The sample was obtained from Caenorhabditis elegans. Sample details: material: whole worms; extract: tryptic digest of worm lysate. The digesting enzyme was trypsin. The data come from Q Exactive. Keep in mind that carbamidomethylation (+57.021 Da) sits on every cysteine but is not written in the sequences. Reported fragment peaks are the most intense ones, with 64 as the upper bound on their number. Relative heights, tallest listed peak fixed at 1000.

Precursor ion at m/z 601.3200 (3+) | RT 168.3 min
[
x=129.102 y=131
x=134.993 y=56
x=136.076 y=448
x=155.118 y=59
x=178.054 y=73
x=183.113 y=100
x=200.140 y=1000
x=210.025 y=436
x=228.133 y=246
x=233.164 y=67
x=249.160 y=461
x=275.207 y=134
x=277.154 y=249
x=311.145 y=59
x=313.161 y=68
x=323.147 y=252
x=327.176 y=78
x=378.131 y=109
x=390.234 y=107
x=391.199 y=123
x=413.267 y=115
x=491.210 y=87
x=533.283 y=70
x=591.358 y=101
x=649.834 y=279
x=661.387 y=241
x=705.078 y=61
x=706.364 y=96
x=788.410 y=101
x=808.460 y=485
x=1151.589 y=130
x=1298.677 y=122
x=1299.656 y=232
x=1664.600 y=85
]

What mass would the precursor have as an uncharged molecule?
1800.938 Da; that is (m/z − 1.00728) times 3.

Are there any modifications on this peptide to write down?
No, none.

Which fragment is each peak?
275.207 y2 +KK; 390.234 y3 +D; 661.387 y6 +ASL; 808.460 y7 +F; 1151.589 y10 +DDI; 1298.677 y11 +F; 649.834 y11++; 706.364 y12++ +L; 228.133 b2 +NL; 391.199 b3 +Y; 129.102 y1-H2O; 200.140 a2; 249.160 LY-CO internal; 277.154 LY internal; 378.131 FDD internal; 491.210 LFDD internal; 136.076 Y immonium

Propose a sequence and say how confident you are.
NLYLFDDIFASLDKK 0.99

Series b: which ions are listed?
b2 and b3.

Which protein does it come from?
Multidrug resistance-associated protein 5 (mrp-5, G5EE72), residues 628 to 642.